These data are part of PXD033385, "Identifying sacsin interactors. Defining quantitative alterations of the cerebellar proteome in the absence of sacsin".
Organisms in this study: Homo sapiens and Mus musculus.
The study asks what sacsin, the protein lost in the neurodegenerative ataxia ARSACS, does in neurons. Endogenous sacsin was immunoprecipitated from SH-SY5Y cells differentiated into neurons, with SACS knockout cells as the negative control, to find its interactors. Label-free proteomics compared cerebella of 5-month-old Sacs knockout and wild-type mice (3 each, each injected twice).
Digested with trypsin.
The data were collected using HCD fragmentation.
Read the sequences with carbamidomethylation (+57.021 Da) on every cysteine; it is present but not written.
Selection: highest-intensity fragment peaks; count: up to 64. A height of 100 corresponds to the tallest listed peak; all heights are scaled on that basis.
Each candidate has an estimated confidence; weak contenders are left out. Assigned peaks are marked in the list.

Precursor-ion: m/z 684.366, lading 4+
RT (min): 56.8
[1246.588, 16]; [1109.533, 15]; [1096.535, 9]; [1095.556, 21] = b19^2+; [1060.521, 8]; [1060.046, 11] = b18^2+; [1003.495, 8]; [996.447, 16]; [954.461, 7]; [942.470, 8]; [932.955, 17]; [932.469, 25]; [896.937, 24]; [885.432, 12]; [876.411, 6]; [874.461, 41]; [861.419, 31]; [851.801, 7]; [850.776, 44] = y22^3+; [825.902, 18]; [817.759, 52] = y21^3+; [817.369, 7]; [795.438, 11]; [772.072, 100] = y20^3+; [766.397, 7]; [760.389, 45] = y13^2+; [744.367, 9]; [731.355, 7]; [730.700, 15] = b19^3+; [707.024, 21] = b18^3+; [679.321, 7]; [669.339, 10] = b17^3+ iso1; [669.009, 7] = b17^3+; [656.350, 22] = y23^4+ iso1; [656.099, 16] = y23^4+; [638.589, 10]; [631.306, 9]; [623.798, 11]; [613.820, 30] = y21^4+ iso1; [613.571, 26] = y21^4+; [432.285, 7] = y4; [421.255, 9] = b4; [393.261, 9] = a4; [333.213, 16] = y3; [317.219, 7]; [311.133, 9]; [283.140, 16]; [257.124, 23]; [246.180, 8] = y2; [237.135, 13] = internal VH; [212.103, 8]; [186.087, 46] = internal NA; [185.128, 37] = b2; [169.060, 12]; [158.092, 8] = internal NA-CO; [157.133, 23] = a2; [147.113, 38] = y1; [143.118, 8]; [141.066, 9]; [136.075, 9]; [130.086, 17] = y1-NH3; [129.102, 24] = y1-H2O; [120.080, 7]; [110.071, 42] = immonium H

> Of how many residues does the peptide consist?
Residue count: 24.

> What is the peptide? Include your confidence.
#1 IAVHPLREAIDMRENMQNAIVSVK - high